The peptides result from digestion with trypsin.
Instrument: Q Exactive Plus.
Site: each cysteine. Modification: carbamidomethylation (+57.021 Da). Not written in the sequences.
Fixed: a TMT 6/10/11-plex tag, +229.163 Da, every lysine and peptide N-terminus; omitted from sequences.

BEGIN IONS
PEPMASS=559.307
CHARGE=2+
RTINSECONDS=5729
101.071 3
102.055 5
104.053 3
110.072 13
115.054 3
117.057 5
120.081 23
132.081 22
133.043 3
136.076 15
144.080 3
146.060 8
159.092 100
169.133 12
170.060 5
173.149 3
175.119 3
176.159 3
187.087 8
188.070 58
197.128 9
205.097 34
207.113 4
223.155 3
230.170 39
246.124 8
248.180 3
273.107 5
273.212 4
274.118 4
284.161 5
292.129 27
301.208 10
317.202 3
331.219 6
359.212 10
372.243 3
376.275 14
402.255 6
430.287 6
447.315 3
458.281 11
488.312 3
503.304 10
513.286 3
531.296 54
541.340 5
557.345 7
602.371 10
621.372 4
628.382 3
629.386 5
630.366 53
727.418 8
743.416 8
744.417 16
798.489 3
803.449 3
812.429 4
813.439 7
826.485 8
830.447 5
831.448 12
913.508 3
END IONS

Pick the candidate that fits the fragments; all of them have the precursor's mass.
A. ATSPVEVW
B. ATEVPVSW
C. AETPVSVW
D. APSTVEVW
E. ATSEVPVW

B

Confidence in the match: 99%
Fragment annotation: E immonium (102.055) | W immonium (159.092) | int VP-CO (169.133) | y1-H2O (187.087) | int VP (197.128) | y1 (205.097) | cleaved tag (230.170) | a1 (273.212) | y2-H2O (274.118) | int PVS (284.161) | y2 (292.129) | b1 (301.208) | b2 (402.255) | a3 (503.304) | b3-H2O (513.286) | b3 (531.296) | a4 (602.371) | b4 (630.366) | b5 (727.418) | a6 (798.489) | b6 (826.485)